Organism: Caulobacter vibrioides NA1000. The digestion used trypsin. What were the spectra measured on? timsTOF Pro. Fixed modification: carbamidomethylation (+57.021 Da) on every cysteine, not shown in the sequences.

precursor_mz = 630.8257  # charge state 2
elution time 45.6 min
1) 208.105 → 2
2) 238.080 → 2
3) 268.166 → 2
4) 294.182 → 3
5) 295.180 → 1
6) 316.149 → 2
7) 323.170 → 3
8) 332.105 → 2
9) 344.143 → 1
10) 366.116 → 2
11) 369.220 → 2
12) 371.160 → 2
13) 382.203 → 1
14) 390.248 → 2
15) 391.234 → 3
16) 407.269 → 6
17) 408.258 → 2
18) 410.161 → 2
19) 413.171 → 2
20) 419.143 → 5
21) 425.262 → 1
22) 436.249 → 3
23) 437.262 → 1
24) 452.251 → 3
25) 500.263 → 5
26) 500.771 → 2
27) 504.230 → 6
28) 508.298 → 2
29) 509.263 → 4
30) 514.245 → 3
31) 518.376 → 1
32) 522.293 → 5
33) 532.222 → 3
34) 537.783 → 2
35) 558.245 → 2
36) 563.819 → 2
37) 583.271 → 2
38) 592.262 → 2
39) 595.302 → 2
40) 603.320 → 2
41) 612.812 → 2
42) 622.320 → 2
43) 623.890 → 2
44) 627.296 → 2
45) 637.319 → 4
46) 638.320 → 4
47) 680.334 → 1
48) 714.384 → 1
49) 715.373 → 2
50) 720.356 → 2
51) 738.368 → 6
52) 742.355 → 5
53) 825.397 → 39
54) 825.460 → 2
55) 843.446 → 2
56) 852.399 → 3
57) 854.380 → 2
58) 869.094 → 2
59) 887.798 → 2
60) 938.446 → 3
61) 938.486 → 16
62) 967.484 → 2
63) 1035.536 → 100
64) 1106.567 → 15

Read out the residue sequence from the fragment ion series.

The precursor ion at m/z 630.8257 carries charge 2+, so its neutral mass is 1259.637 Da.

The y series goes from the C-terminus, and its starting value is water plus a proton (19.018):
y2 294.182: +275.164 = a gap consistent with F + K
y3 407.269: +113.087 = L/I
y4 522.293: +115.024 = D
y5 637.319: +115.026 = D
y6 738.368: +101.049 = T
y7 825.397: +87.029 = S
y8 938.486: +113.089 = L/I
y9 1035.536: +97.050 = P
y10 1106.567: +71.031 = A
Delta mass, final y ion to intact peptide (MH+): 154.08 = a gap consistent with G + P

Here is the b series, read from the N-terminus and starting from a proton (1.007):
b? 323.170: +322.163 = an unresolved gap
b? 436.249: +113.079 = L/I
b? 854.380: +418.131 = an unresolved gap
b? 967.484: +113.104 = L/I
The gap from the last b ion to the whole peptide (MH+, less water) is 275.15, which corresponds to a gap consistent with F + K, or K + M(+15.99)

Together the steps give (154.08 Da)APLSTDDL(275.164 Da), with each open stretch written as its mass. Mass does not tell L from I, so L stands for either.

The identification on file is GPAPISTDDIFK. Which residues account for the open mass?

GP accounts for the 154.08 gap (calc. 154.074).
FK accounts for the 275.164 gap (calc. 275.163).
The whole peptide comes to 1259.640 Da, against 1259.637 measured.

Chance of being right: 99%
Peak labels: {"208.105": "b3-H2O", "294.182": "y2", "323.170": "b4", "344.143": "internal DDI", "407.269": "y3", "408.258": "a5", "419.143": "internal STDD", "436.249": "b5", "509.263": "y9-H2O^2", "522.293": "y4", "622.320": "precursor-NH3^2", "637.319": "y5", "720.356": "y6-H2O", "738.368": "y6", "825.397": "y7", "854.380": "b9", "938.486": "y8", "967.484": "b10", "1035.536": "y9", "1106.567": "y10"}